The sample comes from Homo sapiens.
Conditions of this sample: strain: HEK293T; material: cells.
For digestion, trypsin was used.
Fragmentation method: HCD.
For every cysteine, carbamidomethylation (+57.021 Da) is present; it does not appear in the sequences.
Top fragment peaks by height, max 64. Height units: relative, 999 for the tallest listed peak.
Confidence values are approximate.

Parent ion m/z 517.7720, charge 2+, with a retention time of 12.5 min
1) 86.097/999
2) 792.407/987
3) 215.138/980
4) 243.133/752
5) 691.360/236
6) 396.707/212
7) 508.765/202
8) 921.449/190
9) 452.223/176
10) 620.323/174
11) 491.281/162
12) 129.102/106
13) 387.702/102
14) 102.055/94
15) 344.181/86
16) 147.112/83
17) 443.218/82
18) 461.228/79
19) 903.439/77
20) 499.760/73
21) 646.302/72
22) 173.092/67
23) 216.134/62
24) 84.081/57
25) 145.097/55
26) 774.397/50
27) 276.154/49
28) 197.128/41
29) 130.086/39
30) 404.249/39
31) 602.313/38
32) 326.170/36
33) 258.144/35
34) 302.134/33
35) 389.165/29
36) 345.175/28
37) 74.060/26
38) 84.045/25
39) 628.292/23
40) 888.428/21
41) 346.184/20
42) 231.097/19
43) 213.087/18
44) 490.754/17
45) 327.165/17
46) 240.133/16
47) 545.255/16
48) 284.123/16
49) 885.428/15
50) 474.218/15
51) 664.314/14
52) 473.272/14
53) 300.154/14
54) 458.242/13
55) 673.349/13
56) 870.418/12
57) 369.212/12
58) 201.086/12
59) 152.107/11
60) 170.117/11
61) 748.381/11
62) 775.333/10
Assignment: LETAESKEK
Reliability: 99%
Protein match: Serine/arginine repetitive matrix protein 2 (SRRM2, Q9UQ35)
Residues: 1159-1167
Species: Homo sapiens
Neutral mass: 1033.529 Da
Peak identities:
y1: 147.112
y2: 276.154
y3: 404.249
y4: 491.281
y5: 620.323
y6: 691.360
y6^2: 346.184
y7: 792.407
y7^2: 396.707
y8: 921.449
y8^2: 461.228
b2: 243.133
b3: 344.181
b8: 888.428
y1-H2O: 129.102
y1-NH3: 130.086
y2-H2O: 258.144
y4-H2O: 473.272
y5-H2O: 602.313
y6-H2O: 673.349
y7-H2O: 774.397
y7-H2O^2: 387.702
y8-H2O: 903.439
y8-H2O^2: 452.223
b3-H2O: 326.170
b8-H2O: 870.418
a2: 215.138
parent-H2O^2: 508.765
int TA-CO: 145.097
int TA: 173.092
int AE: 201.086
int ET-H2O: 213.087
int SK: 216.134
int ET: 231.097
int ETA-H2O: 284.123
int ETA: 302.134
int ESK-H2O: 327.165
int ESK: 345.175
int TAES: 389.165
int ESKE: 474.218
T immonium: 74.060
E-H2O immonium: 84.045
K-NH3 immonium: 84.081
L/I immonium: 86.097
E immonium: 102.055